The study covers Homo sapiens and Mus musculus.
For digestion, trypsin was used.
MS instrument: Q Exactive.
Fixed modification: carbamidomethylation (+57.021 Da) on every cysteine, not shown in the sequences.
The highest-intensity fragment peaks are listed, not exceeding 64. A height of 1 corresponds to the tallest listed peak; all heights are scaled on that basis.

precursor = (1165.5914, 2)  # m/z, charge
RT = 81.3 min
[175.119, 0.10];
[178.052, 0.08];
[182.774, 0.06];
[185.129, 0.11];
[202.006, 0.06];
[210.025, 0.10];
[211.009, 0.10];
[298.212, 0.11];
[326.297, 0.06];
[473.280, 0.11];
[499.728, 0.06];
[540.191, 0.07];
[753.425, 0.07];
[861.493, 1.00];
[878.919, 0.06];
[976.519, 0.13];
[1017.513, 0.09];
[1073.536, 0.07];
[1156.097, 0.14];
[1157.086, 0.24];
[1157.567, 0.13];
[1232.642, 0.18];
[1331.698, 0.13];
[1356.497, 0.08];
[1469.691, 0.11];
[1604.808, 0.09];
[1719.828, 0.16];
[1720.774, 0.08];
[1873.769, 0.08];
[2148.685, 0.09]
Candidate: ALLANQDSGEVQQDPKYQGLR
Certainty: 99%
Mods: none; Monoisotopic mass: 2329.1662 Da; Error: +0.9 ppm; Bonds covered: 10 of 20; Neutral mass: 2329.168 Da; Residues whose order the peaks leave open: A1-L2, A4-Q6, S8-E10, P15-Y17, Q18-L20
Ions assigned: y1 175.119, b2 185.129, b3 298.212, y4 473.280, y7 861.493, y8 976.519, y19^2 1073.536, precursor-NH3^2 1157.086, y10 1232.642, y11 1331.698, b14 1469.691, y14 1604.808, y15 1719.828